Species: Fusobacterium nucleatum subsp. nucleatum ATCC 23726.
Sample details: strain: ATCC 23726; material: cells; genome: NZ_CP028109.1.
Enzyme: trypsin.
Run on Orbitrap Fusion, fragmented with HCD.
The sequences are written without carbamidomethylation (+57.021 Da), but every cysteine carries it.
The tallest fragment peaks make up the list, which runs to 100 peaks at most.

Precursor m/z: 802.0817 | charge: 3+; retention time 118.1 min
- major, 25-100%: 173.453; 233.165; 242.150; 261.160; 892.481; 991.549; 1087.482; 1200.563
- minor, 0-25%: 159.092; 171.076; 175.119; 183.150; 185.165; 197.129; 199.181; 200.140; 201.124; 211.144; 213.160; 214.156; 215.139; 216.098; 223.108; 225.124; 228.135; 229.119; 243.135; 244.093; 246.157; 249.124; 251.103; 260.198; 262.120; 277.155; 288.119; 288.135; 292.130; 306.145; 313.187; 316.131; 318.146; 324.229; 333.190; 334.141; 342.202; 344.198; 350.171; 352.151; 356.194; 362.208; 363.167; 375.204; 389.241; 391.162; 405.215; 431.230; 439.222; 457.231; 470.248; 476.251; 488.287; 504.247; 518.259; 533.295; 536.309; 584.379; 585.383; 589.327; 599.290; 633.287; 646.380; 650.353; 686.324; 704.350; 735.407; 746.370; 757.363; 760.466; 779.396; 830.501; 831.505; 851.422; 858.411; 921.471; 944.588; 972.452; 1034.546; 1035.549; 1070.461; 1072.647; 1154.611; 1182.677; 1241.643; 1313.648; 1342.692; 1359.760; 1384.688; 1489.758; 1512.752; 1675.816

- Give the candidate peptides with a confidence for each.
  FINLQIYQAILN(+0.98)NTASEHSAR 98%

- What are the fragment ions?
  175.119 is y(1)+, 233.165 is a(2)+, 246.157 is y(2)+, 261.160 is b(2)+, 288.119 is int(ASE), 313.187 is int(QAI), 333.190 is y(3)+, 342.202 is int(ILN(+0.98)), 356.194 is int(NLQ), 363.167 is int(YQA), 375.204 is b(3)+, 405.215 is int(QIY), 470.248 is y(4)+, 476.251 is int(IYQA), 488.287 is b(4)+, 599.290 is y(5)+, 686.324 is y(6)+, 757.363 is y(7)+, 858.411 is y(8)+, 972.452 is y(9)+, 1070.461 is y(10)-NH3+, 1087.482 is y(10)+, 1200.563 is y(11)+, 1313.648 is y(12)+, 1384.688 is y(13)+, 1512.752 is y(14)+, 1675.816 is y(15)+